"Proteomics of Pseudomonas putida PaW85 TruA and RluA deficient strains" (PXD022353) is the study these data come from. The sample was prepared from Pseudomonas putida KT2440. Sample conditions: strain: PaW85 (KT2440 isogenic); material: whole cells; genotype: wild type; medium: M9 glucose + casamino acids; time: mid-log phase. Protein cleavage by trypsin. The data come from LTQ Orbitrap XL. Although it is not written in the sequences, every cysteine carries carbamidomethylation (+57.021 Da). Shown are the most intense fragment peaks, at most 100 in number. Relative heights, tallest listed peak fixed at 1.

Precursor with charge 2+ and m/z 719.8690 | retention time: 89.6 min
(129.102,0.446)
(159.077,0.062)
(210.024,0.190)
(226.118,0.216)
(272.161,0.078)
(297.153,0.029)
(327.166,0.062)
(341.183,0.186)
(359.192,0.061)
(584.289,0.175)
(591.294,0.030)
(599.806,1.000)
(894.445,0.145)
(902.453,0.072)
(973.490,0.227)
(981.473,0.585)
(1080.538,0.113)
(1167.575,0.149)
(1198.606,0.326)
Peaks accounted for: 981.473 = y9, 129.102 = y1-H2O, 341.183 = b4-H2O, 584.289 = y11^2, 1167.575 = y11, 894.445 = y8, 1080.538 = y10, 272.161 = b3, 159.077 = b2, 359.192 = b4
Sequences that fit:
1) TGLSVSGAFRDSNK (probable)
Modifications: none
Formula: C60H99N19O22
Mass error: +1.6 ppm
Share of listed intensity explained: 48%
Backbone bonds with an ion: 5 of 13
Organism: Pseudomonas putida
Measured neutral mass: 1437.723 Da
Stretches of unproven order: T1-G2, G7-K14